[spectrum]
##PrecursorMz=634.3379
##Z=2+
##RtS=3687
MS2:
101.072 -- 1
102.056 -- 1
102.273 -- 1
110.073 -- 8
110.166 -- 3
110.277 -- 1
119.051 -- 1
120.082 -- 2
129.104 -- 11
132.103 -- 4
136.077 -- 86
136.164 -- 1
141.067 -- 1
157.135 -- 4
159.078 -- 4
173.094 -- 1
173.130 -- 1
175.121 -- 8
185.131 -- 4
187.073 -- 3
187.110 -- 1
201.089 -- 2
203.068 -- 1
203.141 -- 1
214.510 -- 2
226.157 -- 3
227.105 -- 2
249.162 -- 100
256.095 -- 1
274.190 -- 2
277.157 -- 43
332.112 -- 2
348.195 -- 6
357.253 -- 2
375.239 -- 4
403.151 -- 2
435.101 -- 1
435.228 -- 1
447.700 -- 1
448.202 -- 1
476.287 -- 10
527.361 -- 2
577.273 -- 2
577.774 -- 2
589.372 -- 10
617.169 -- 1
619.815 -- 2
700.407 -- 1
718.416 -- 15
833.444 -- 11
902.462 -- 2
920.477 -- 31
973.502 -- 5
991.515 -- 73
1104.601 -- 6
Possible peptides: {"YLASDEITTVR": 0.99}
Modified residues: none
Elemental formula: C55H90N14O20
Precursor mass error: +12.3 ppm
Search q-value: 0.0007
Protein match: Dynamin-like GTPase OPA1, mitochondrial (OPA1, O60313)
Taxon: Homo sapiens
Neutral mass: 1266.661 Da
Order not fixed by the main ion series: none
Fragment ions: 102.056 imm. E; 136.077 imm. Y; 141.067 int. AS-18; 157.135 int. LA-28; 159.078 int. AS; 175.121 y1; 185.131 int. LA; 203.068 int. SD; 249.162 a2; 274.190 y2; 277.157 b2; 332.112 int. SDE; 348.195 b3; 375.239 y3; 403.151 int. ASDE; 435.228 b4; 476.287 y4; 589.372 y5; 700.407 y6-18; 718.416 y6; 833.444 y7; 902.462 y8-18; 920.477 y8; 973.502 y9-18; 991.515 y9; 1104.601 y10

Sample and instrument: The sample derives from Homo sapiens. Conditions of this sample: strain: HAP1; material: cultured cells; extract: HLA class I immunopeptides (W6/32 immunoprecipitation). Keep in mind that nobody digested this sample with a protease before measuring it. The instrument in this experiment was Q Exactive HF; ions were fragmented by HCD.